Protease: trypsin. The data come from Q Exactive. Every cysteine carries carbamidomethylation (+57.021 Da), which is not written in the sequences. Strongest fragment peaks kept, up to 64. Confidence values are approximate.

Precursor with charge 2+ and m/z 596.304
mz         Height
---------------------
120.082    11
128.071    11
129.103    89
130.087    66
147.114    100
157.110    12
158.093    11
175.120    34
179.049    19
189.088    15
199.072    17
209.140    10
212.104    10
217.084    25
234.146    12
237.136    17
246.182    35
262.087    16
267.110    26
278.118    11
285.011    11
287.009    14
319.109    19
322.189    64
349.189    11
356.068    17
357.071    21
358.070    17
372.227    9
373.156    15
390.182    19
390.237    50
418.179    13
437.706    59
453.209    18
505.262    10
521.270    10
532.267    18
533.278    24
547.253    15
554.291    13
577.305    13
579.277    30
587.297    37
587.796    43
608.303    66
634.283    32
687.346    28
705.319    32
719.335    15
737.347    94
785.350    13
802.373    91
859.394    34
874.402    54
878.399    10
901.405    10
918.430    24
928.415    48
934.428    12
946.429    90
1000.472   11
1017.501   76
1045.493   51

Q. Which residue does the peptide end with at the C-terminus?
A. K, lysine.

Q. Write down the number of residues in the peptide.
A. Number of residues: 11.

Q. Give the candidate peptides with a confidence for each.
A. RQVSSEDGSVK
How sure: firm

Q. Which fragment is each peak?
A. [(147.114, "y1"), (802.373, "b7"), (946.429, "b9"), (129.103, "y1-H2O"), (1017.501, "y10-H2O"), (130.087, "y1-NH3"), (1045.493, "b10"), (390.237, "y4"), (928.415, "b9-H2O"), (587.796, "precursor-NH3++"), (587.297, "precursor-H2O++"), (246.182, "y2"), (859.394, "b8"), (687.346, "b6"), (217.084, "int SE"), (918.430, "a9"), (199.072, "int SE-H2O"), (189.088, "int SE-CO"), (785.350, "b7-NH3"), (505.262, "y5"), (372.227, "y4-H2O")]

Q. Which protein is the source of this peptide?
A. Phosphoglycerate mutase family protein (At3g60450, A0A1I9LN21), residues 263 to 273 (not unique: other genes encoding it, 2).

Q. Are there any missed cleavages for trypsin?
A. Missed cleavage count: 1; located after R1.

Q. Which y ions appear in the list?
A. y1, y2, y4 and y5.

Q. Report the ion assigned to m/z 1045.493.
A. The peak at m/z 1045.493 comes from b10, that is, the first 10 residues (RQVSSEDGSV), charge 1+.